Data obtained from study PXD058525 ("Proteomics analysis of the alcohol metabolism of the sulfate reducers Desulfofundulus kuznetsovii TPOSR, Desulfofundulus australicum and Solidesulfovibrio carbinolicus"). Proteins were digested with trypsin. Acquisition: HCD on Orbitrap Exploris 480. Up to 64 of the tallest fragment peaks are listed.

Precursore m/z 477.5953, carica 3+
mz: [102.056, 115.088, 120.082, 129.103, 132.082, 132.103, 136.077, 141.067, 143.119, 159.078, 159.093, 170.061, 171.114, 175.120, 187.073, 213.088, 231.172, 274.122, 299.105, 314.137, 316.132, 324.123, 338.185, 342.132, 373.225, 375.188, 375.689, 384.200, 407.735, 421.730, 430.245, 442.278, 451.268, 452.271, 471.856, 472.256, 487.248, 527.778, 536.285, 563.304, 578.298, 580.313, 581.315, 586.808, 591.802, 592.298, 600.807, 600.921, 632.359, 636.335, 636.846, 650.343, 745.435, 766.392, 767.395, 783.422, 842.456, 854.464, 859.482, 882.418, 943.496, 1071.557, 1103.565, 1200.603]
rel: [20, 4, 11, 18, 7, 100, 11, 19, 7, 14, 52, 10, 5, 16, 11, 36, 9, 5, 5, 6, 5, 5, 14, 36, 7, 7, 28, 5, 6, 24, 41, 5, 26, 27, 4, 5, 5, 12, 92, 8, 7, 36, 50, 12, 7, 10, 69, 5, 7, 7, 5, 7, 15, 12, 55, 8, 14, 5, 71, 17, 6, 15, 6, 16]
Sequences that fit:
- KFRAELNPDEVL, probability 0.99
Cleavages seen: 7 of 11
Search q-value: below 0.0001
Order taken from the database: K1-F2, R3-E5, P8-D9
Peak annotations: {"102.056": "Imm-E", "120.082": "Imm-F", "132.103": "y1", "213.088": "int PD", "231.172": "y2", "324.123": "int PDE-H2O", "342.132": "int PDE", "373.225": "b6 2+", "421.730": "b7-NH3 2+", "430.245": "b7 2+", "527.778": "b9-NH3 2+", "536.285": "b9 2+", "578.298": "y10 2+", "591.802": "b10-H2O 2+", "592.298": "b10-NH3 2+", "600.807": "b10 2+", "632.359": "b5", "650.343": "b11 2+", "745.435": "b6", "842.456": "b7-NH3", "859.482": "b7", "1071.557": "b9", "1200.603": "b10"}